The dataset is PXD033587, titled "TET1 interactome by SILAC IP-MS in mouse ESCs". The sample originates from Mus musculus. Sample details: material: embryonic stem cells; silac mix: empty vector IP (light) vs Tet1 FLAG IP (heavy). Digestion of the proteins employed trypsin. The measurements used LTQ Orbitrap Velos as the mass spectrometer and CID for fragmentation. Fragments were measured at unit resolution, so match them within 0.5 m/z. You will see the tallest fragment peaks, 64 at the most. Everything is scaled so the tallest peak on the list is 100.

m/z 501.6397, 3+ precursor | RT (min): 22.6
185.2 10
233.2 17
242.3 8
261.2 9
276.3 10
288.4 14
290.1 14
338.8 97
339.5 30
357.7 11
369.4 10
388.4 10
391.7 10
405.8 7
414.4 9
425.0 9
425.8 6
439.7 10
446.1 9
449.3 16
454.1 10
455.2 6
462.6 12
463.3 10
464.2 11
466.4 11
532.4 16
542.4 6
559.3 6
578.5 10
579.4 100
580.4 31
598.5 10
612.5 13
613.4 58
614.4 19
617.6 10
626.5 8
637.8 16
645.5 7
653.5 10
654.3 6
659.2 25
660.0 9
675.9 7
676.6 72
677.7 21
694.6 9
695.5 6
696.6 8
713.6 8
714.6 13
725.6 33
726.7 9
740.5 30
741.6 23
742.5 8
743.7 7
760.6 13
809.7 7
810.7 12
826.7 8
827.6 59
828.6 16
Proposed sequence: NDK[Label:13C(6)15N(2)]DK[Label:13C(6)15N(2)]PLPPLLAR[Label:13C(6)15N(4)], confident, 99%
PTMs: a heavy SILAC label on K3, a heavy SILAC label on K5 and a heavy SILAC label on R13
Theoretical neutral mass: 1501.8827 Da
Precursor mass error: +9.7 ppm
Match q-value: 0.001
Protein: Chromodomain-helicase-DNA-binding protein 4 (Chd4, Q6PDQ2)
Observed mass: 1501.897 Da
Peak identities:
- y1, 185.2
- y3, 369.4
- y5, 579.4
- y6, 676.6
- y6^2+, 338.8
- y11^2+, 637.8
- b5, 617.6
- b6, 714.6
- b7, 827.6
- b7^2+, 414.4
- b6-H2O, 696.6
- b8-H2O^2+, 454.1
- y5 iso1, 580.4
- y6 iso1, 677.7
- b7 iso1, 828.6